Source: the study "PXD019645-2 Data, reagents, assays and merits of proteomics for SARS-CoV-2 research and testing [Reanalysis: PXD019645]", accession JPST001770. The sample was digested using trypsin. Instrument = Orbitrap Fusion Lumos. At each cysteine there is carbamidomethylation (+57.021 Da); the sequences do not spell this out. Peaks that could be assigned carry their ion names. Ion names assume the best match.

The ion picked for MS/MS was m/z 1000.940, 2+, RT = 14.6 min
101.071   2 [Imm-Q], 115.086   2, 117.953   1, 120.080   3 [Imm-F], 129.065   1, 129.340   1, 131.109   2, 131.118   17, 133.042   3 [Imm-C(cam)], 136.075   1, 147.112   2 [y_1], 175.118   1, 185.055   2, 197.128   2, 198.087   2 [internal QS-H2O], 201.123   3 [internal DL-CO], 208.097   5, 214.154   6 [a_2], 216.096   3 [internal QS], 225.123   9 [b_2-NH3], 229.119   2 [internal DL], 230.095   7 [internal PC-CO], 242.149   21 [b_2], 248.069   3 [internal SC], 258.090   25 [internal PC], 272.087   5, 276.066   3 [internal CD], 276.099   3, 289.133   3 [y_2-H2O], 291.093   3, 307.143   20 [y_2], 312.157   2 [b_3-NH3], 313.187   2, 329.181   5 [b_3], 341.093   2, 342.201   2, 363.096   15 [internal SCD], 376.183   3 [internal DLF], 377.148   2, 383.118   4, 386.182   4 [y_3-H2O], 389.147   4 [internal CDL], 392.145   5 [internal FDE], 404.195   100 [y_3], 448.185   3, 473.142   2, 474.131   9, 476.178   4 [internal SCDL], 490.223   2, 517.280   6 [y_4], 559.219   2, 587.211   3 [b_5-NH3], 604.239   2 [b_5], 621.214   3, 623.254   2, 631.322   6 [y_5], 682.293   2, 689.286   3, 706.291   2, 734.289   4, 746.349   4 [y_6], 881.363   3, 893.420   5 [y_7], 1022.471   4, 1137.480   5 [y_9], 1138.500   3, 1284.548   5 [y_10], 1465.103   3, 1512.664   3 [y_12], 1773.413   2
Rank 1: LQSCDLFDEFDNIPCK [confident, 99%]
PTMs: only the fixed ones
Calculated mass: 1999.8656 Da
Intensity explained: 74%
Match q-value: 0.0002
Residues the ladder does not order: L1-Q2, D8-E9